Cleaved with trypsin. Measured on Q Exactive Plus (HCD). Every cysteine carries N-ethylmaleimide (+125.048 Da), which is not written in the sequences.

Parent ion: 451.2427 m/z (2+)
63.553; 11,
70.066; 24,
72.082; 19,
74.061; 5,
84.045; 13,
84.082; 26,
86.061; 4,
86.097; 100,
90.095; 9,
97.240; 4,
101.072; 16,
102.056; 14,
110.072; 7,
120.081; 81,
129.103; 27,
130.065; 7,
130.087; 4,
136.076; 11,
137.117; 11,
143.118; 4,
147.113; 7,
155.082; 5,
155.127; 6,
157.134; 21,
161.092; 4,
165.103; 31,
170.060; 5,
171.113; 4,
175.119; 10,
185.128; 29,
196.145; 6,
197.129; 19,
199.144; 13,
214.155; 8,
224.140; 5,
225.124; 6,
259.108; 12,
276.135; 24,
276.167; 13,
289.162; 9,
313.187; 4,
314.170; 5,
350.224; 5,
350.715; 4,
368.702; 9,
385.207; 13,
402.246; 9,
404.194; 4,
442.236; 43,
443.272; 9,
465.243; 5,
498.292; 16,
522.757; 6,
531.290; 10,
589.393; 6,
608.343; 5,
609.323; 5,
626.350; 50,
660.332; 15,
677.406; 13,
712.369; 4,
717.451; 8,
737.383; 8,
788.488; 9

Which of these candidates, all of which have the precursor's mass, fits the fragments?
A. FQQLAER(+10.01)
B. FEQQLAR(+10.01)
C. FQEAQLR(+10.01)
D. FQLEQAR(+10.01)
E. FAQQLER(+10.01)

The answer is A. Matched ions (b and y): 7 for A, 2 for B, 3 for C, 3 for D and 2 for E.

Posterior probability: 0.99
Labelled peaks:
84.045 imm. E-H2O
86.097 imm. L/I
101.072 imm. Q
102.056 imm. E
120.081 imm. F
185.128 y1
259.108 b2-NH3
276.135 b2
313.187 QLA internal
314.170 y2
368.702 y6-H2O^2+
385.207 y3
404.194 b3
442.236 p-H2O^2+
498.292 y4
608.343 y5-H2O
609.323 y5-NH3
626.350 y5
737.383 y6-NH3